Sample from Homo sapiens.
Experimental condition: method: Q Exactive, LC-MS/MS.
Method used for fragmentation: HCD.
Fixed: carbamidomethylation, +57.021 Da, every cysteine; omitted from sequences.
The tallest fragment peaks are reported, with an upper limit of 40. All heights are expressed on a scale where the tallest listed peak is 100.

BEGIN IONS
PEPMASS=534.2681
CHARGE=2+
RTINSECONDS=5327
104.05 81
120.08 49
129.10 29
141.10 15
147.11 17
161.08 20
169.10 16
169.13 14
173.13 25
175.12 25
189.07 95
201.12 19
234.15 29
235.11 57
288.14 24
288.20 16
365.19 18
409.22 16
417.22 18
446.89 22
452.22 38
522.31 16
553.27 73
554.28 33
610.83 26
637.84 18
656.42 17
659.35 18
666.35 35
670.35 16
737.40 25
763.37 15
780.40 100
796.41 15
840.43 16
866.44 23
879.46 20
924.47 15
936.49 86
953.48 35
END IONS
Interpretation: MGVNLTSMSK (99%)
Modifications: none; Formula: C43H78N12O15S2; Theoretical neutral mass: 1066.5151 Da; Error: +6.1 ppm; Explained intensity: 55%; Organism: Homo sapiens; Residues the ladder does not order: none
Annotation:
| m/z | ion |
|---|---|
| 780.40 | y7+ |
| 189.07 | b2+ |
| 936.49 | y9+ |
| 104.05 | immonium M |
| 553.27 | y5+ |
| 452.22 | y4+ |
| 666.35 | y6+ |
| 129.10 | y1-H2O+ |
| 234.15 | y2+ |
| 288.14 | b3+ |
| 161.08 | a2+ |
| 879.46 | y8+ |
| 365.19 | y3+ |
| 147.11 | y1+ |
| 763.37 | y7-NH3+ |